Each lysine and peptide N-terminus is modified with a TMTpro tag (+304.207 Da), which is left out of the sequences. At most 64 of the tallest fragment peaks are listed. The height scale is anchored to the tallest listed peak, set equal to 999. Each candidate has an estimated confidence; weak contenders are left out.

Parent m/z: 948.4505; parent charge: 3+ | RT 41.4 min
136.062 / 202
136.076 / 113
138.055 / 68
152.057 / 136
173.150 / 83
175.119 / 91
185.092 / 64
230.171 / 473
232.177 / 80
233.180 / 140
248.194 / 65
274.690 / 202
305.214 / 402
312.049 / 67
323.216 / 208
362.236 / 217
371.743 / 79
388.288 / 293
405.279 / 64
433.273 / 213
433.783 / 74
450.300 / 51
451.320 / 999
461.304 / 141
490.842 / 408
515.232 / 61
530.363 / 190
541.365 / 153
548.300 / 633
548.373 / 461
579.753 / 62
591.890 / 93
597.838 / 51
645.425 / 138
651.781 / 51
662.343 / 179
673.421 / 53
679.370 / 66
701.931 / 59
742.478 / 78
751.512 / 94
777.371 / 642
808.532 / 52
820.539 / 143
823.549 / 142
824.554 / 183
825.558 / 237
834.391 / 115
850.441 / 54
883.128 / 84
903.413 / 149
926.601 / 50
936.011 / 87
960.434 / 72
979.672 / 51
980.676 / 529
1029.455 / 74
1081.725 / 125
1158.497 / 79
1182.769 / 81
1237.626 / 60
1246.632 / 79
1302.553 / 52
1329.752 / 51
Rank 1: GADNDGS(ph)GS(ph)ESGYTTPKK, tentative, 50%; else GADNDGS(ph)GSES(ph)GYTTPKK, doubtful, 35%; else GADNDGSGS(ph)ES(ph)GYTTPKK, doubtful, 15%
Neutral mass: 2842.330 Da
Matched peaks for the first candidate: {"136.076": "Y immonium", "305.214": "intact tag", "362.236": "b1+", "405.279": "a2+", "433.273": "b2+", "451.320": "y1+", "490.842": "y3++", "530.363": "internal-PK", "541.365": "y4++", "548.300": "b3+", "591.890": "y5++", "662.343": "b4+", "673.421": "y6++", "701.931": "y7++", "777.371": "b5+", "834.391": "b6+", "903.413": "b7-H3PO4+", "960.434": "b8-H3PO4+", "980.676": "y3+", "1081.725": "y4+", "1182.769": "y5+"}

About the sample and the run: Species of origin: Mus musculus. Conditions of this sample: run type: fraction series; material: leukemia cells from xenograft; health: CRLF2-rearranged Ph-like B-cell acute lymphoblastic leukemia; treatment: ruxolitinib in vivo; extract: TiO2 phosphopeptide enrichment; mixed channels: ruxolitinib 0, 3, 7, 28, 56 days in two xenograft models; fraction: 9. Proteins were proteolysed with trypsin. Spectra from Q Exactive HF, fragmentation method HCD.